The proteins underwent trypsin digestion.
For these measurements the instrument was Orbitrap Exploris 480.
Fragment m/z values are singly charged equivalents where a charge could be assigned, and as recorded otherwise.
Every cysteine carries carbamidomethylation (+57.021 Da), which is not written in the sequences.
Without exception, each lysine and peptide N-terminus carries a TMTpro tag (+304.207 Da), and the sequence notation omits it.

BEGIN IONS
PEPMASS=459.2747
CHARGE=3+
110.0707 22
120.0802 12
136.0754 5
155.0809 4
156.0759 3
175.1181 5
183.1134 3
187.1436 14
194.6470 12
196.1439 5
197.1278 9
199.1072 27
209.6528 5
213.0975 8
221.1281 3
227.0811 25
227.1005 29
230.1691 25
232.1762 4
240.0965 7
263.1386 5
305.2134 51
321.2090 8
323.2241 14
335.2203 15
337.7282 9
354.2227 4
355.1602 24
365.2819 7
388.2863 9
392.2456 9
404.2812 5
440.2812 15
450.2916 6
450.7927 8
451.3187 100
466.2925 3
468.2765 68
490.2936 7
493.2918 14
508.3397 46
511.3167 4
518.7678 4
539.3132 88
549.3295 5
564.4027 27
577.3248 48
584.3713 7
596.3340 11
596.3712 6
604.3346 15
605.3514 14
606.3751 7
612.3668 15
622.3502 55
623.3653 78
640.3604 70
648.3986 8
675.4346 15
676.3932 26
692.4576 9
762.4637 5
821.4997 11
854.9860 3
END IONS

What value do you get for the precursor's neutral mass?
Subtract 1.00728 from the m/z and multiply the result by 3: 1374.802 Da.

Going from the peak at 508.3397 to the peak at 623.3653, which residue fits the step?
The gap comes to 115.0256. The residue that fits is aspartate (D), residue mass 115.0269.

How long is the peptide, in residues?
7 residues long.

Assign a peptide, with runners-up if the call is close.
YATIDGK
Confidence: 0.98
Alternatives: -

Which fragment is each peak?
- y(1), 451.32
- y(2), 508.34
- y(3), 623.37
- b(1), 468.28
- b(2), 539.31
- b(3), 640.36
- y(3)-H2O, 605.35
- b(3)-H2O, 622.35
- a(1), 440.28
- a(2), 511.32
- a(3), 612.37
- Y immonium, 136.08
- intact tag, 305.21

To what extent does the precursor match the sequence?
The m/z calculates to 459.2741, so the error is +1.3 ppm.